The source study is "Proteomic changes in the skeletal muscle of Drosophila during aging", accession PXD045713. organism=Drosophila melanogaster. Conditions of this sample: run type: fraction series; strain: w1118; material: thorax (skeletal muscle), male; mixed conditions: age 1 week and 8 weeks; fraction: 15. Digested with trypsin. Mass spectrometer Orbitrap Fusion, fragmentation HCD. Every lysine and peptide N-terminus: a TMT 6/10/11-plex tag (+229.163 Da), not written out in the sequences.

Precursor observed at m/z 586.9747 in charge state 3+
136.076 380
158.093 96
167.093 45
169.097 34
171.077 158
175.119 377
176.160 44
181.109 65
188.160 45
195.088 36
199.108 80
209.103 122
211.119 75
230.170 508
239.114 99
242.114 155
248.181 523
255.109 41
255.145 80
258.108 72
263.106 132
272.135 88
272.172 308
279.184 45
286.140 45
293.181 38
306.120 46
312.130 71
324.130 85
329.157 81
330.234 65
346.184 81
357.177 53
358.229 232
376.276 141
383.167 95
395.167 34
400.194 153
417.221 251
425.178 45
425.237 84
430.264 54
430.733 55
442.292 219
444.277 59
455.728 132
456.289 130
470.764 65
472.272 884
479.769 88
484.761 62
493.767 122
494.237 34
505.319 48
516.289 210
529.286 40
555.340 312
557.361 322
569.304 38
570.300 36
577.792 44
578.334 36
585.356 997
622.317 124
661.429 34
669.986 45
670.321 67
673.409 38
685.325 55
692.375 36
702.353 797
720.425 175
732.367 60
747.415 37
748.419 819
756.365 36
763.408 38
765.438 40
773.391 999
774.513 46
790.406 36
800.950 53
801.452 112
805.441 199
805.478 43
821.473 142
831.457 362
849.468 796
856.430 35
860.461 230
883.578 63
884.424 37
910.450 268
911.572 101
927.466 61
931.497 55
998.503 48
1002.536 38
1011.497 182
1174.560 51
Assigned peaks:
* 175.119 = y(1)
* 346.184 = y(3)
* 417.221 = y(4)
* 516.289 = y(5)
* 702.353 = y(7)
* 773.391 = y(8)
* 910.450 = y(9)
* 455.728 = y(9)++
* 1011.497 = y(10)
* 1174.560 = y(11)
* 358.229 = b(1)
* 472.272 = b(2)
* 585.356 = b(3)
* 748.419 = b(4)
* 849.468 = b(5)
* 493.767 = b(6)++
* 529.286 = b(7)++
* 622.317 = b(9)++
* 158.093 = y(1)-NH3
* 272.135 = y(2)-NH3
* 329.157 = y(3)-NH3
* 400.194 = y(4)-NH3
* 570.300 = y(6)-NH3
* 685.325 = y(7)-NH3
* 756.365 = y(8)-NH3
* 831.457 = b(5)-H2O
* 484.761 = b(6)-H2O++
* 577.792 = b(8)-H2O++
* 330.234 = a(1)
* 444.277 = a(2)
* 557.361 = a(3)
* 720.425 = a(4)
* 821.473 = a(5)
* 181.109 = internal-HA-CO
* 209.103 = internal-HA
* 211.119 = internal-TH-CO
* 239.114 = internal-TH
* 258.108 = internal-ADA
* 286.140 = internal-DAV
* 324.130 = internal-HAD
* 357.177 = internal-ADAV
* 395.167 = internal-HADA
* 425.178 = internal-THAD
* 136.076 = Y immonium
* 230.170 = cleaved tag
Leading candidate: QNLYTHADAVAGNR
Match confidence: firm
PTMs: only the fixed ones
Elemental formula: C72[13C]4H120N23[15N]O24
Matched intensity: 69%
Order taken from the database: D8-A9, G12-N13